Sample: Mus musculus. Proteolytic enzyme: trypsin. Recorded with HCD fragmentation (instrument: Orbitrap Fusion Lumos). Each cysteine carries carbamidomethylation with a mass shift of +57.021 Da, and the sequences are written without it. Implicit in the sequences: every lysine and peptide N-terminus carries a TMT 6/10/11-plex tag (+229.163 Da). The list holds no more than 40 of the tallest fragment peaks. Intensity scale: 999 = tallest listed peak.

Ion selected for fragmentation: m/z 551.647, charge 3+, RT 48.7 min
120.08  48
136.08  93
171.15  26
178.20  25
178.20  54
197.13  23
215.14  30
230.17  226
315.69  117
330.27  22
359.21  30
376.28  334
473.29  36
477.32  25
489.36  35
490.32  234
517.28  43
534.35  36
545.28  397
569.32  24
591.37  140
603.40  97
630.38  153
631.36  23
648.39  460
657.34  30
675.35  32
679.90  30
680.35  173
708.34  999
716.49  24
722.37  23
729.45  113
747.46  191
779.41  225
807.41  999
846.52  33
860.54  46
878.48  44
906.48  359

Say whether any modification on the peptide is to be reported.
Nope.

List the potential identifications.
- EGEYVVVGTNK (confident, 99%)

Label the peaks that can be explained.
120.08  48 [none]
136.08  93 [imm. Y]
171.15  26 [none]
178.20  25 [none]
178.20  54 [none]
197.13  23 [none]
215.14  30 [none]
230.17  226 [whole tag]
315.69  117 [y4-H2O++]
330.27  22 [none]
359.21  30 [b1]
376.28  334 [y1]
473.29  36 [none]
477.32  25 [none]
489.36  35 [none]
490.32  234 [y2]
517.28  43 [a3]
534.35  36 [none]
545.28  397 [b3]
569.32  24 [none]
591.37  140 [y3]
603.40  97 [none]
630.38  153 [y4-H2O]
631.36  23 [y4-NH3]
648.39  460 [y4]
657.34  30 [none]
675.35  32 [none]
679.90  30 [none]
680.35  173 [a4]
708.34  999 [b4]
716.49  24 [none]
722.37  23 [none]
729.45  113 [y5-H2O]
747.46  191 [y5]
779.41  225 [a5]
807.41  999 [b5]
846.52  33 [y6]
860.54  46 [none]
878.48  44 [a6]
906.48  359 [b6]

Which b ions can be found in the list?
b1, b3, b4, b5 and b6.

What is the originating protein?
Kinesin family member 13B (Kif13b, A0A286YCV9), residues 1723 to 1733.

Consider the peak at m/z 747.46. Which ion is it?
The annotation at m/z 747.46 is y5, which stands for the last 5 residues (VGTNK), charge 1+.